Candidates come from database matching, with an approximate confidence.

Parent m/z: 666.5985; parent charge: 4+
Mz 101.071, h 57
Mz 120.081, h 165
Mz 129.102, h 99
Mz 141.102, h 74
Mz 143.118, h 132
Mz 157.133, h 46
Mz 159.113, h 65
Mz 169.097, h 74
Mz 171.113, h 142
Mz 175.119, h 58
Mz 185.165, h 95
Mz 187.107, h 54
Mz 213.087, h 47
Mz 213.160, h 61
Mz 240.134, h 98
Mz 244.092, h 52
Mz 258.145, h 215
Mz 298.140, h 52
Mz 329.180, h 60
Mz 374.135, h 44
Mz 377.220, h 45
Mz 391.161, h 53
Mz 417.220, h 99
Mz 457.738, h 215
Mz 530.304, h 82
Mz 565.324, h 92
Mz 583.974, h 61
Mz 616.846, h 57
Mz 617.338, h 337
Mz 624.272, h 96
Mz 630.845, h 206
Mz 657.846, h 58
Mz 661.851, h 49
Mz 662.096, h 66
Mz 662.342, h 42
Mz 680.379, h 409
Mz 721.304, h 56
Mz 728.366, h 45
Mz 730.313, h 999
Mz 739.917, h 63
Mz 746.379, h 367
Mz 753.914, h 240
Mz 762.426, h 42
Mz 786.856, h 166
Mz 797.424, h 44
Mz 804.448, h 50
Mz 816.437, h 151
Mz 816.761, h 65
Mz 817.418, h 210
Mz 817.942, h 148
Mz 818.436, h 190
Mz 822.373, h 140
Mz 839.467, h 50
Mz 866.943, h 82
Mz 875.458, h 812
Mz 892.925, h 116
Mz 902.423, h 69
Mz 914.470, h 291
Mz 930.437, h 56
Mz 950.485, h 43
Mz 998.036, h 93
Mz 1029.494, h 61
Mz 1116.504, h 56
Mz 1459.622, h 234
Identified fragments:
y1 +R 175.12
y3 +NQ 417.22
y4 +L 530.30
y5 +S 617.34
y6 +E 746.38
y7 +A 817.42
y8 +P 914.47
y8²⁺ 457.74
y9 +D 1029.49
b9²⁺ 565.32
b9³⁺ 377.22
b10²⁺ +M 630.85
b11²⁺ +V 680.38
b12²⁺ +F 753.91
b13²⁺ +Q 817.94
b14²⁺ +D 875.46
b14³⁺ 583.97
y6-H2O 728.37
b14-NH3²⁺ 866.94
prec-H2O⁴⁺ 662.10
prec-NH3⁴⁺ 662.34
int(PA-CO) 141.10
int(PA) 169.10
int(DP) 213.09
int(QD) 244.09
int(PAE) 298.14
int(FQD) 391.16
imm. Q 101.07
imm. F 120.08
First choice: MRPLRPHIQMVFQDPAESLNQR (0.99)
Modified residues: none | Bonds covered: 12 of 21 | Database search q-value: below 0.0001 | Protein's organism: Akkermansia muciniphila | Order taken from the database: M1-Q9, N20-Q21
Likely also present: VASVAIPDMGEHDVMETAK (3+, m/z 667.32): b2 171.11, b3 258.15, y8 930.44, y10 1116.50, y13 1459.62

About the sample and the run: The biological source of the sample is Akkermansia muciniphila ATCC BAA-835. Sample details: strain: MucT (ATCC BAA-835); material: cells; medium: basal medium; treatment: vehicle control; time: 12 h. The protein sample was treated with trypsin for digestion. Precursors were fragmented using HCD; instrument: Orbitrap Exploris 480.